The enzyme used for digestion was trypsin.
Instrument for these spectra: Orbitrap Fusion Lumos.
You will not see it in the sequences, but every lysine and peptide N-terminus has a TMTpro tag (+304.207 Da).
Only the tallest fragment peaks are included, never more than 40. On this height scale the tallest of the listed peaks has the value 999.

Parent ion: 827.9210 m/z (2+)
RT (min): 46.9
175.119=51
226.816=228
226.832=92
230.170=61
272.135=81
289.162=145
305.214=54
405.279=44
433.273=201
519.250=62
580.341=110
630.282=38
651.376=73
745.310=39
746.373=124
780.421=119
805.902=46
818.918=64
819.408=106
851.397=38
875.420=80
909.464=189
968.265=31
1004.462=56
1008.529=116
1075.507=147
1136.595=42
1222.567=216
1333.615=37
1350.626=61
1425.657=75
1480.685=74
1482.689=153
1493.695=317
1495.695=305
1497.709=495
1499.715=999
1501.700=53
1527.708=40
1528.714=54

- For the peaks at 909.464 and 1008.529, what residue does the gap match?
  For a gap of 99.065, the match is valine (V), with residue mass 99.068.

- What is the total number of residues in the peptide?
  It contains 11 residues.

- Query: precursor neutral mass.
  1653.827 Da, calculated as (m/z − 1.00728) × 2.

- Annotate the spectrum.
  175.12 = y1, 289.16 = y2, 519.25 = y4, 746.37 = y6, 875.42 = y7, 1004.46 = y8, 1075.51 = y9, 1222.57 = y10, 433.27 = b1, 580.34 = b2, 651.38 = b3, 780.42 = b4, 909.46 = b5, 1008.53 = b6, 1136.60 = b7, 272.14 = y2-NH3, 630.28 = y5-NH3, 405.28 = a1, 818.92 = p-H2O 2+, 819.41 = p-NH3 2+, 305.21 = cleaved tag

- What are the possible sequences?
    QFAEEVQTENR (99%)

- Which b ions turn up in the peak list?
  b1, b2, b3, b4, b5, b6 and b7.